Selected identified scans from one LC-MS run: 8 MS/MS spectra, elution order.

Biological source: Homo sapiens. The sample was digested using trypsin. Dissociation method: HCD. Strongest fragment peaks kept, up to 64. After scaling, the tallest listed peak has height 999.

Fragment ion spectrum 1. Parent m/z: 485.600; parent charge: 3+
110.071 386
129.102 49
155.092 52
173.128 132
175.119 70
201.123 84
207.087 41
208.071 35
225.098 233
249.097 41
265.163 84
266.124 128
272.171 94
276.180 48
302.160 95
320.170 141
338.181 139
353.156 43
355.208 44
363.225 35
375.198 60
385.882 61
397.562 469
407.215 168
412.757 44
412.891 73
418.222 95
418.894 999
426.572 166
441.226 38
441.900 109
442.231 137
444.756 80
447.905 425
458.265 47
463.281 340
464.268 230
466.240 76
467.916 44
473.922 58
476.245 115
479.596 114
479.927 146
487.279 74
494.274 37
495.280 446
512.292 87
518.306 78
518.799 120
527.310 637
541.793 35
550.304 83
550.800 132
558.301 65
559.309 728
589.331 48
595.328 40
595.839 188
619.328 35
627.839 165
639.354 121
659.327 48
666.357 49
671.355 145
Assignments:
- y1 +R, 175.119
- y2 +P, 272.171
- y4²⁺ +TR, 265.163
- y7²⁺ +VLM[Oxidation], 444.756
- y8²⁺ +T, 495.280
- y9²⁺ +Q, 559.309
- y10²⁺ +H, 627.839
- y10³⁺, 418.894
- y11²⁺ +S, 671.355
- y11³⁺, 447.905
- b2 +LS, 201.123
- b3 +H, 338.181
- b4 +Q, 466.240
- b6 +TV, 666.357
- y4-NH3, 512.292
- y5-NH3, 659.327
- y7-CH4SO²⁺, 412.757
- y8-CH4SO²⁺, 463.281
- y9-CH4SO²⁺, 527.310
- y9-H2O²⁺, 550.304
- y9-NH3²⁺, 550.800
- y10-CH4SO²⁺, 595.839
- y10-NH3²⁺, 619.328
- y11-CH4SO²⁺, 639.354
- b3-H2O, 320.170
- a2, 173.128
- parent-CH4SO³⁺, 464.268
- parent-H2O³⁺, 479.596
- parent-NH3³⁺, 479.927
- internal SHQ, 353.156
- internal TRP, 355.208
- imm(H), 110.071
Top hit: LSHQTVLM[Oxidation]TRPR (prob. 0.99)
Formula: C61H107N21O18S
Backbone bonds with an ion: 9 of 11
Observed mass: 1453.778 Da
Order taken from the database: L7-M8, T9-R10

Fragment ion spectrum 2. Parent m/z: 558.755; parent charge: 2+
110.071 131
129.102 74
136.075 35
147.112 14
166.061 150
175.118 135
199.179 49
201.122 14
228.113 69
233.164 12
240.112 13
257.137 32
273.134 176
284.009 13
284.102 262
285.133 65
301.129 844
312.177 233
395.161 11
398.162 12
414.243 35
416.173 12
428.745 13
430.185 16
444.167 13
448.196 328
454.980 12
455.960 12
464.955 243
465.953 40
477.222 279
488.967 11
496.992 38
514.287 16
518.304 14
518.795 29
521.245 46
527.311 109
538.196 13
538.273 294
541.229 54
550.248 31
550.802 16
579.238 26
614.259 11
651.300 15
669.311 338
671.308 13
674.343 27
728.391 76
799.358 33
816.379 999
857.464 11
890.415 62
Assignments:
- y1 +R, 175.118
- y2 +H, 312.177
- y4 +PE, 538.273
- y5 +M, 669.311
- y6 +F, 816.379
- y7²⁺ +H, 477.222
- b2 +YH, 301.129
- b3 +F, 448.196
- b4 +M, 579.238
- y4-NH3, 521.245
- y5-H2O, 651.300
- y6-NH3, 799.358
- b3-H2O, 430.185
- a2, 273.134
- internal HF-CO, 257.137
- internal HF, 285.133
- internal HFM, 416.173
- imm(H), 110.071
- imm(Y), 136.075
Top hit: YHFMPEHR (prob. 0.99)
Formula: C51H69N15O12S
Backbone bonds with an ion: 6 of 7
Observed mass: 1115.495 Da
Order taken from the database: P5-E6

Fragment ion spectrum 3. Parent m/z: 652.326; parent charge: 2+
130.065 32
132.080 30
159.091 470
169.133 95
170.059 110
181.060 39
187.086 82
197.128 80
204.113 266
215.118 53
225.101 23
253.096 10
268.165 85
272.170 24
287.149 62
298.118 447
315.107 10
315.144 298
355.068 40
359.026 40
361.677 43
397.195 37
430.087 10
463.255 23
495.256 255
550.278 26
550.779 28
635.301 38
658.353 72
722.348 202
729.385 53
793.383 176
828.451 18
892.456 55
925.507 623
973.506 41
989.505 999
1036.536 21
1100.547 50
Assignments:
- y6, 722.348
- y6²⁺, 361.677
- y7 +A, 793.383
- y7²⁺, 397.195
- y8 +V, 892.456
- y9 +P, 989.505
- y9²⁺, 495.256
- b2 +WQ, 315.144
- y6-CH4SO, 658.353
- y7-CH4SO, 729.385
- y8-CH4SO, 828.451
- y9-CH4SO, 925.507
- y9-CH4SO²⁺, 463.255
- y10-H2O²⁺, 550.278
- b2-NH3, 298.118
- a2, 287.149
- internal PV-CO, 169.133
- internal PV, 197.128
- internal PVA, 268.165
- imm(W), 159.091
- y10-H2O²⁺ iso1, 550.779
Top hit: WQPVAPM[Oxidation]TTTR (prob. 0.90)
Formula: C57H90N16O17S
Backbone bonds with an ion: 4 of 10
Observed mass: 1302.637 Da
Order taken from the database: W1-Q2, P6-R11

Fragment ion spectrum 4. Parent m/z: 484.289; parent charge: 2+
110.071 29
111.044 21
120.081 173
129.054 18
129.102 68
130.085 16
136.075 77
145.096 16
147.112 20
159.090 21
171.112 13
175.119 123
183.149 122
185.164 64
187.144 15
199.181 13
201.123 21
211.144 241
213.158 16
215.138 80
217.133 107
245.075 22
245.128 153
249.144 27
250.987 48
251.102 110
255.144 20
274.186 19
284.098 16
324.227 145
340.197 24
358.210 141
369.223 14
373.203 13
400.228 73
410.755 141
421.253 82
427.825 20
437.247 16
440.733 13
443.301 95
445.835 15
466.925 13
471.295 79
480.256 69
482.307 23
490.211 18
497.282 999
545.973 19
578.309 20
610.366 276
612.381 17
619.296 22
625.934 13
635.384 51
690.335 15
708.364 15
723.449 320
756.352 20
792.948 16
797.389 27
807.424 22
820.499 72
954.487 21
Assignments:
- y1 +R, 175.119
- y3 +PQ, 400.228
- y4 +P, 497.282
- y4²⁺, 249.144
- y5 +L, 610.366
- y6 +L, 723.449
- y7 +P, 820.499
- y7²⁺, 410.755
- b2 +FP, 245.128
- b3 +L, 358.210
- b4 +L, 471.295
- y4-NH3, 480.256
- b3-H2O, 340.197
- a2, 217.133
- a4, 443.301
- internal PL-CO, 183.149
- internal PL, 211.144
- internal PLL, 324.227
- imm(F), 120.081
Top hit: FPLLPPQR (prob. 0.99)
Formula: C47H74N12O10
Backbone bonds with an ion: 6 of 7
Observed mass: 966.563 Da
Order taken from the database: P6-Q7

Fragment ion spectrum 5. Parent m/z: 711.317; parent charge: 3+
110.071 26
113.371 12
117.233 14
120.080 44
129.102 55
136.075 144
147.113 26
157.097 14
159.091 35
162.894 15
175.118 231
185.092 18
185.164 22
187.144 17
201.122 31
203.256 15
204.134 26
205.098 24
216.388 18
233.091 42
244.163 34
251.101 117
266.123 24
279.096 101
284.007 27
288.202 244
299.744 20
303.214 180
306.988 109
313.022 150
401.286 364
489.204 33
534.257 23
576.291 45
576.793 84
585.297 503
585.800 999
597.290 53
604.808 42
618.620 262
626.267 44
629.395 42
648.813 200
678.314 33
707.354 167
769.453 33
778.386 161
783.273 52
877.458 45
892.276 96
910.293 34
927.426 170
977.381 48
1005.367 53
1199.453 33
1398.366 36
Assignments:
- y1 +R, 175.118
- y2 +K, 303.214
- y6, 707.354
- y7 +A, 778.386
- y8 +V, 877.458
- y16²⁺, 927.426
- y16³⁺, 618.620
- b2 +YD, 279.096
- a2, 251.101
- imm(Y), 136.075
- imm(W), 159.091
Top hit: YDPSKDSWEM[Oxidation]VASMADKR (prob. 0.90)
Formula: C90H138N24O32S2
Backbone bonds with an ion: 6 of 17
Observed mass: 2130.929 Da
Order taken from the database: Y1-D2, P3-M10, S13-D16

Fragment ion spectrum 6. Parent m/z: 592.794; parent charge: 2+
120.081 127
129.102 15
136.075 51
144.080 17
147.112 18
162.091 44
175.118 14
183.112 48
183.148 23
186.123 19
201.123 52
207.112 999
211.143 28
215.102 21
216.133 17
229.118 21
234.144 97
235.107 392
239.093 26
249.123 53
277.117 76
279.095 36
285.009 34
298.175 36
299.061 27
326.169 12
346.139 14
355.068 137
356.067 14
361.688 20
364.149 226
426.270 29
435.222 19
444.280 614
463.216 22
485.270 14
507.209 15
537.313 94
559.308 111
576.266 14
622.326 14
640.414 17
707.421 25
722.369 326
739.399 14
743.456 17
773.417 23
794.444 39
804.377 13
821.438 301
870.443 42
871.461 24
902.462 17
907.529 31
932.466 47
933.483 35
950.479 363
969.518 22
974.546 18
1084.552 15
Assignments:
- y1 +K, 147.112
- y2 +S, 234.144
- y4 +PL, 444.280
- y5 +D, 559.308
- y6 +Y, 722.369
- y6²⁺, 361.688
- y7 +V, 821.438
- y8 +E, 950.479
- b2 +SF, 235.107
- b3 +E, 364.149
- b4 +V, 463.216
- y1-H2O, 129.102
- y2-H2O, 216.133
- y4-H2O, 426.270
- y8-H2O, 932.466
- b3-H2O, 346.139
- a2, 207.112
- a4, 435.222
- internal LS-H2O, 183.112
- internal PL-CO, 183.148
- internal LS, 201.123
- internal PL, 211.143
- internal EV, 229.118
- internal FE-CO, 249.123
- internal FE, 277.117
- internal YD, 279.095
- internal PLS, 298.175
- internal DPL, 326.169
- internal EVYD, 507.209
- imm(F), 120.081
- imm(Y), 136.075
Top hit: SFEVYDPLSK (prob. 0.99)
Formula: C55H81N11O18
Backbone bonds with an ion: 7 of 9
Observed mass: 1183.573 Da
Order taken from the database: S1-F2, P7-L8

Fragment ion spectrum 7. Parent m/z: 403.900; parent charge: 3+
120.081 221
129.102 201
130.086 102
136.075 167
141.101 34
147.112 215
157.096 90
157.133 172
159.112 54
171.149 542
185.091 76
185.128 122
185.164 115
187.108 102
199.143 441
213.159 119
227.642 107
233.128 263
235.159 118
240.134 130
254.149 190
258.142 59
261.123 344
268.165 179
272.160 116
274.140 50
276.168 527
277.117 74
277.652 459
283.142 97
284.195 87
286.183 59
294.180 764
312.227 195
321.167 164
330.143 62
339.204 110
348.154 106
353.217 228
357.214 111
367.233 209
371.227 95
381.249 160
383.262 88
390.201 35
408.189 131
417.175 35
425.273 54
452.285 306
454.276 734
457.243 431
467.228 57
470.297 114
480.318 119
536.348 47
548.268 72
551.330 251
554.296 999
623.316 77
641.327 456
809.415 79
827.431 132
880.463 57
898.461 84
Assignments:
- y1 +K, 147.112
- y2 +F, 294.180
- y3 +Y, 457.243
- y4 +P, 554.296
- y4²⁺, 277.652
- y5 +S, 641.327
- y5²⁺, 321.167
- y7 +SV, 827.431
- y8 +A, 898.461
- b2 +VV, 199.143
- b3 +L, 312.227
- b4 +A, 383.262
- b5 +S, 470.297
- y1-H2O, 129.102
- y1-NH3, 130.086
- y2-H2O, 276.168
- y5-H2O, 623.316
- y7-H2O, 809.415
- b5-H2O, 452.285
- a2, 171.149
- internal SP-CO, 157.096
- internal LA-CO, 157.133
- internal SV-CO, 159.112
- internal SP, 185.091
- internal LA, 185.128
- internal VL-CO, 185.164
- internal SV, 187.108
- internal VL, 213.159
- internal PY-CO, 233.128
- internal ASV-H2O, 240.134
- internal LAS-H2O, 254.149
- internal ASV, 258.142
- internal PY, 261.123
- internal LAS, 272.160
- internal SVS, 274.140
- internal VLA, 284.195
- internal SPY-H2O, 330.143
- internal SPY, 348.154
- internal VLAS, 371.227
- internal PYF, 408.189
- imm(F), 120.081
- imm(Y), 136.075
Top hit: VVLASVSPYFK (prob. 0.99)
Formula: C59H92N12O15
Backbone bonds with an ion: 9 of 10
Observed mass: 1208.678 Da
Order taken from the database: none

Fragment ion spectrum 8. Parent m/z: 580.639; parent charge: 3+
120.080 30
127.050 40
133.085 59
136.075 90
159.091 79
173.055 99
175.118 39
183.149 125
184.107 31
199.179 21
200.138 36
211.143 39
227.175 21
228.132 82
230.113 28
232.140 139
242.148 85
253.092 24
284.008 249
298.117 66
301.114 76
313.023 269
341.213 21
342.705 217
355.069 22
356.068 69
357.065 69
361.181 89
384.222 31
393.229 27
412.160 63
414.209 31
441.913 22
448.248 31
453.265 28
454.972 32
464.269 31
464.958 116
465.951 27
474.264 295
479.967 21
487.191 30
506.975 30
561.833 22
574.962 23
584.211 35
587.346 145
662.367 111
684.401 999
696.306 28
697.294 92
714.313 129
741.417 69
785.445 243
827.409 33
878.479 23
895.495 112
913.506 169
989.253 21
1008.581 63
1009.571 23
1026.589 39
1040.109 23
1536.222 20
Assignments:
- y1 +R, 175.118
- y2 +G, 232.140
- y3 +E, 361.181
- y4 +L, 474.264
- y5 +I, 587.346
- y6 +P, 684.401
- y6²⁺, 342.705
- y7 +T, 785.445
- y7²⁺, 393.229
- y8 +Q, 913.506
- y9 +L, 1026.589
- b2 +GD, 173.055
- b3 +Q, 301.114
- b4 +W, 487.191
- b6 +NI, 714.313
- b7 +L, 827.409
- y7-H2O²⁺, 384.222
- y8-H2O, 895.495
- y8-H2O²⁺, 448.248
- y9-H2O, 1008.581
- y9-NH3, 1009.571
- y10-NH3²⁺, 561.833
- b5-NH3, 584.211
- b6-H2O, 696.306
- b6-NH3, 697.294
- parent-NH3³⁺, 574.962
- internal PI-CO, 183.149
- internal IL-CO, 199.179
- internal NI-CO, 200.138
- internal PI, 211.143
- internal IL, 227.175
- internal NI, 228.132
- internal QT, 230.113
- internal LQ, 242.148
- internal WNI, 414.209
- internal PILE, 453.265
- imm(W), 159.091
Top hit: GDQWNILQTPILEGR (prob. 0.99)
Formula: C77H122N22O24
Backbone bonds with an ion: 12 of 14
Observed mass: 1738.895 Da
Order taken from the database: G1-D2, N5-I6